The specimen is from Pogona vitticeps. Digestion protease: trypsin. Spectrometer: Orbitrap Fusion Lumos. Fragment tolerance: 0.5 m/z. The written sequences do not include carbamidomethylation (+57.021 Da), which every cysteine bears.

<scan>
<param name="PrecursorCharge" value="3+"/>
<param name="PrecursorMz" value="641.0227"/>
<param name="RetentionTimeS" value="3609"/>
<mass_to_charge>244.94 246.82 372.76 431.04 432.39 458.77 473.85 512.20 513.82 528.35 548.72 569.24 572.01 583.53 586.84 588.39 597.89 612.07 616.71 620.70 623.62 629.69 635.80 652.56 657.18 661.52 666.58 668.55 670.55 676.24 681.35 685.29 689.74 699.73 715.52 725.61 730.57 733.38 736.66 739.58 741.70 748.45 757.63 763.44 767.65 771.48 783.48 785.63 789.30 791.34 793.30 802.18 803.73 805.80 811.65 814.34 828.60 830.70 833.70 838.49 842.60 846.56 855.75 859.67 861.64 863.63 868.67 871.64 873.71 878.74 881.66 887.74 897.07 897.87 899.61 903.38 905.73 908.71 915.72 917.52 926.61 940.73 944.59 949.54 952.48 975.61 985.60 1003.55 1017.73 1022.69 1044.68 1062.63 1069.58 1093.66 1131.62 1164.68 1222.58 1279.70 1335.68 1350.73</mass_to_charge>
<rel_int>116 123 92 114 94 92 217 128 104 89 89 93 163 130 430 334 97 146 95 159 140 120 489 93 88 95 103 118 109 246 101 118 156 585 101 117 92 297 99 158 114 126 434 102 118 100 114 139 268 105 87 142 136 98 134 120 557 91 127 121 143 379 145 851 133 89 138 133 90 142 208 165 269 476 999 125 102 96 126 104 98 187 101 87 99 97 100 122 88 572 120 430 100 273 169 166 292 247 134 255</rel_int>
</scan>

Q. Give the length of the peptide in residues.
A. Residue count: 17.

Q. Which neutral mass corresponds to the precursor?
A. Multiplying (m/z − 1.00728) by 3 gives a neutral mass of 1920.046 Da.

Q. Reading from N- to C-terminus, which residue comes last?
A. Lysine [K].

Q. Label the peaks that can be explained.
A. 699.73 y6+; 859.67 y7+; 1022.69 y8+; 512.20 y8++; 1093.66 y9+; 1164.68 y10+; 1279.70 y11+; 1350.73 y12+; 676.24 y12++; 789.30 y14++; 846.56 y15++; 897.07 y16++; 757.63 b7+; 828.60 b8+; 899.61 b9+; 1062.63 b10+; 1222.58 b11+; 612.07 b11++; 1335.68 b12+; 668.55 b12++; 842.60 y7-NH3+

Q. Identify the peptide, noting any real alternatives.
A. KTDILADAAYCILTKPK
Posterior probability: 99%

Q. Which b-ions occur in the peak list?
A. b7, b8, b9, b10, b11 and b12.

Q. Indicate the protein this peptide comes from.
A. Hydroxysteroid dehydrogenase-like protein 2 (HSDL2, A0ABM5FRS7), residues 220 to 236.

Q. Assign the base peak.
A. m/z 899.61 is b9+: the first 9 residues (KTDILADAA), charge 1+.